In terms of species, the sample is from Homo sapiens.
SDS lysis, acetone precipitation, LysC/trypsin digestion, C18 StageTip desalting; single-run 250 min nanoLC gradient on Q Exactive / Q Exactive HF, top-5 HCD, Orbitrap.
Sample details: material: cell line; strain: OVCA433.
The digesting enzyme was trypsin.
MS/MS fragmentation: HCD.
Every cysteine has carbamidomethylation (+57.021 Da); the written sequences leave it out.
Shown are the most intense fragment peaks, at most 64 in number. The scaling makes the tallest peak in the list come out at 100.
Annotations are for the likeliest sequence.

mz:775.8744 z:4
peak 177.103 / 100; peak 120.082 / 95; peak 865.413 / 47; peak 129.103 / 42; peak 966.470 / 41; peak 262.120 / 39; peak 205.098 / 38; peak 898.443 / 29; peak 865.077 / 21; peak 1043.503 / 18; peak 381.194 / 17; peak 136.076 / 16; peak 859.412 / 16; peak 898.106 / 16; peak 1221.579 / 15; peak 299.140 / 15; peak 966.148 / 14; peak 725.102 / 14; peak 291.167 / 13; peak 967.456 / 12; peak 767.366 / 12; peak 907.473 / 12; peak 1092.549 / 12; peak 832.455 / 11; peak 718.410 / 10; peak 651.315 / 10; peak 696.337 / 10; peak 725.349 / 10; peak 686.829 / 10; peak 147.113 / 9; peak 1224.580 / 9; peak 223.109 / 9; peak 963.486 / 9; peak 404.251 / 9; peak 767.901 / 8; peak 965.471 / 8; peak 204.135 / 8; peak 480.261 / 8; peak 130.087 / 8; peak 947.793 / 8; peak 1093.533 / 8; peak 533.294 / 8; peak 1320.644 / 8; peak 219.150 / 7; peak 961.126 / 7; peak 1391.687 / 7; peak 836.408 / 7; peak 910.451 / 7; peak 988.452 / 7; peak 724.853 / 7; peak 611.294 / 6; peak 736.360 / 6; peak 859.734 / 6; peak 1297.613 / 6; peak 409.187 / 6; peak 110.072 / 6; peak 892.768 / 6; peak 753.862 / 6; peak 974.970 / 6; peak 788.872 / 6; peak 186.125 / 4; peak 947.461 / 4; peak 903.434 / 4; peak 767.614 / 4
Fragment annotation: 110.072 [imm(H)], 120.082 [imm(F)], 129.103 [y1-H2O], 130.087 [y1-NH3], 136.076 [imm(Y)], 147.113 [y1], 177.103 [a2], 186.125 [y2-H2O], 204.135 [y2], 205.098 [b2], 262.120 [b3], 291.167 [y3], 381.194 [a4], 404.251 [y4], 409.187 [b4], 533.294 [y5], 611.294 [y11^2], 718.410 [y7], 724.853 [y26^4], 725.102 [y26^4 13C], 725.349 [y26^4 13C2], 832.455 [y8], 865.077 [y23^3], 865.413 [y23^3 13C], 898.106 [y24^3], 898.443 [y24^3 13C], 910.451 [y17^2], 963.486 [y9], 974.970 [y18^2], 1043.503 [y19^2], 1092.549 [y10], 1221.579 [y11], 1320.644 [y12], 1391.687 [y13]
Sequences that fit:
1. GFGFVSYEKHEDANKAVEEMNGKEISGK: 0.99
Modified residues: none | Chemical formula: C135H206N36O46S | Monoisotopic mass: 3099.4608 Da | Error: +2.5 ppm | Share of listed intensity explained: 70% | Measured neutral mass: 3099.468 Da | Order not fixed by the main ion series: G1-F2, S6-K9, D12-K15, G22-K23